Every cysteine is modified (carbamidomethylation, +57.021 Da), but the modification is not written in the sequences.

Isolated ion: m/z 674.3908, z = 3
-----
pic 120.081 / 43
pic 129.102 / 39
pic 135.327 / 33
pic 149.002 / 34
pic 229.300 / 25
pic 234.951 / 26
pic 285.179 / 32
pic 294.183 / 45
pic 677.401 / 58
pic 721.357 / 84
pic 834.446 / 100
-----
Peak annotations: 294.183 = y2 +FK | 677.401 = y6 | 721.357 = b7 | 834.446 = b8 +L | 129.102 = y1-H2O | 120.081 = imm. F
Candidate: DIVNHAALVALNILNGVFK
Confidence: 60%

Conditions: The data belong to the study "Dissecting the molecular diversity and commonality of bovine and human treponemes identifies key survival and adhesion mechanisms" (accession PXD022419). Experimental condition: organism: Treponema pedis; material: cell pellet. Digestion was done with trypsin. Data acquired on Q Exactive.